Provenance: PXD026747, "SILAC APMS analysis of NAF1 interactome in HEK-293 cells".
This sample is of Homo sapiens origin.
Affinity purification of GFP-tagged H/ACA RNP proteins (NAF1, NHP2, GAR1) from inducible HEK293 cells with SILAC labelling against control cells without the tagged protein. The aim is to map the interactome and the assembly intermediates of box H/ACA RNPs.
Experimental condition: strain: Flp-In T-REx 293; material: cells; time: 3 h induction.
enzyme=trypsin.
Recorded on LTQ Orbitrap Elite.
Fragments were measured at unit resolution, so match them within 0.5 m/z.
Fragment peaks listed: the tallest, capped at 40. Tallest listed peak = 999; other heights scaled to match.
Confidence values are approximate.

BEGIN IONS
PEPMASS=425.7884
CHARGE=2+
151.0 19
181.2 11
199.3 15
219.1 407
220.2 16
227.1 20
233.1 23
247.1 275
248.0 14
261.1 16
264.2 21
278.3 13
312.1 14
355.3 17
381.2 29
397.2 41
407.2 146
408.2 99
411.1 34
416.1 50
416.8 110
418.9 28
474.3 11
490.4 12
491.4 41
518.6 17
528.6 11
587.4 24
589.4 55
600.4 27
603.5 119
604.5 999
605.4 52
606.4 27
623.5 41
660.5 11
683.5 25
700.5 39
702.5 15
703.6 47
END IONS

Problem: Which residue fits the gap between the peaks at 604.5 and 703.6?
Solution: The gap amounts to 99.1; the matching residue is valine (V) at residue mass 99.1.

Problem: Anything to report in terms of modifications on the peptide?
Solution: Yes, list a SILAC label on K7.

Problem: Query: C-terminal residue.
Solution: Lysine [K].

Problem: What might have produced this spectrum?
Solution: FVLNLIK[Label:2H(4)] 0.99

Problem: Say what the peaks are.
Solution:
  604.5 y5
  219.1 a2
  247.1 b2
  416.8 prec-H2O(2+)
  605.4 y5+i
  703.6 y6
  491.4 y4
  700.5 b6
  683.5 b6-NH3
  264.2 y2

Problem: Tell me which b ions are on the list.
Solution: b2 and b6.

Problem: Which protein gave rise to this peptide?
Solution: Ribosome biogenesis protein BRX1 homolog (BRIX1, Q8TDN6), residues 236 to 242.

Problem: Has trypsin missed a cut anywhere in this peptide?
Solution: No, none.

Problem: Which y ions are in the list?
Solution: y2, y4, y5 and y6.